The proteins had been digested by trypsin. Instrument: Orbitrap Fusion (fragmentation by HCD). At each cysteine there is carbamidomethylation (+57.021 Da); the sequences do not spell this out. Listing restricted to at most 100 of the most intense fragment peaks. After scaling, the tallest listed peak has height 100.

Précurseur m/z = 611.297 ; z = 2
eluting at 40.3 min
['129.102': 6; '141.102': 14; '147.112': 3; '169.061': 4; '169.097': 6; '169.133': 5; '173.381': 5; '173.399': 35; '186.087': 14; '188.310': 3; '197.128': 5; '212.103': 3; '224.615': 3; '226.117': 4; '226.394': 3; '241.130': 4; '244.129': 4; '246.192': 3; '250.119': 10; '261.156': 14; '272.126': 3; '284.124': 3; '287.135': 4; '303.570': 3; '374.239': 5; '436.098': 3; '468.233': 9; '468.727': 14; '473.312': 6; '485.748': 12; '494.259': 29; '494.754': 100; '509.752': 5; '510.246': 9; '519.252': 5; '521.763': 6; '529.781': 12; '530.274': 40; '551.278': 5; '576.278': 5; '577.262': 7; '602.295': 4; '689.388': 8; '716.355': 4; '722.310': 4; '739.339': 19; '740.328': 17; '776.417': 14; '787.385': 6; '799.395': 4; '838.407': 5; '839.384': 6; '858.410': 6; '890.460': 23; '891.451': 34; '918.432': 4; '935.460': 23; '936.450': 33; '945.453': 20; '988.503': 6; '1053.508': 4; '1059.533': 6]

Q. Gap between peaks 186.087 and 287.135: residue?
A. The separation is 101.048, consistent with threonine (T) at residue mass 101.048.

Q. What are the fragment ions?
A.
147.11,y1 +K
261.16,y2 +N
576.28,y5 +SNN
739.34,y6 +Y
838.41,y7 +V
935.46,y8 +P
468.23,y8^2
186.09,b2 +AN
287.14,b3 +T
129.10,y1-H2O
244.13,y2-NH3
722.31,y6-NH3
918.43,y8-NH3
509.75,y9-H2O^2
510.25,y9-NH3^2
169.06,b2-NH3
602.30,precursor-H2O^2

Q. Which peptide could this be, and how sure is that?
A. ANTPVYSNNNK
Est. probability: 99%

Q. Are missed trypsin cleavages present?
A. Missed sites: 0.

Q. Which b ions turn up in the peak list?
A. b2 and b3.

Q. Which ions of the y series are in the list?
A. y1, y2, y5, y6, y7 and y8.